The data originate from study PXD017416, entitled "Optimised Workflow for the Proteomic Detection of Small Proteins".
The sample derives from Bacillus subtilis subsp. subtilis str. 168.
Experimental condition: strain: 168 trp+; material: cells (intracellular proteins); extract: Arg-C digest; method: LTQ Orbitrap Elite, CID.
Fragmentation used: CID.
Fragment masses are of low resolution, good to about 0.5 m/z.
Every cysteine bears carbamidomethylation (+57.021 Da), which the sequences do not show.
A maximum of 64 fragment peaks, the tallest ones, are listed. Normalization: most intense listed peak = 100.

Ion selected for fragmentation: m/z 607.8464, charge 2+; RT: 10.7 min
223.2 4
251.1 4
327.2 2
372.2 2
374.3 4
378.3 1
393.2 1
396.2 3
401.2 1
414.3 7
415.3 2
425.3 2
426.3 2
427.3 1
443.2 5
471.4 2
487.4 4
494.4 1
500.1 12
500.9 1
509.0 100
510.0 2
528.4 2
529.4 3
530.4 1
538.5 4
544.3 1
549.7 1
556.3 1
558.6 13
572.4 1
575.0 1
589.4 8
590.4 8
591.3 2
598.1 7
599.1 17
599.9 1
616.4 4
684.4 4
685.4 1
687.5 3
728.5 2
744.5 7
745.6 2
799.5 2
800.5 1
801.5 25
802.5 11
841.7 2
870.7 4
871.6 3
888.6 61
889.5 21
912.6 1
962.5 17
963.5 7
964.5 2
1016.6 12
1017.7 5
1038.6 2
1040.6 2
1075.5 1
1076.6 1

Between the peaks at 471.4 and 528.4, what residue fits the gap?
The interval measures 57.0 and matches glycine (G), residue mass 57.0.

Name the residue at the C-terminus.
Arginine, i.e. R.

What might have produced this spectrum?
VVKSGGAELAQR
Probability correct: 0.99
Other contenders: none close

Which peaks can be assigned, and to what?
mz,ion
509.0,y10++
888.6,y9
801.5,y8
889.5,y9 13C
599.1,precursor-H2O++
558.6,y11++
1016.6,y10
500.1,y10-H2O++
802.5,y8 13C
414.3,b4
744.5,y7
1017.7,y10 13C
487.4,y4
870.7,y9-H2O
616.4,y5
374.3,y3
396.2,b4-H2O
687.5,y6
841.7,b9
415.3,b4 13C
745.6,y7 13C
471.4,b5
1040.6,b11
528.4,b6

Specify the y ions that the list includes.
y3, y4, y5, y6, y7, y8, y9, y10 and y11.

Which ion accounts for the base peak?
The signal at m/z 509.0 is annotated y10++: the last 10 residues (KSGGAELAQR), charge 2+.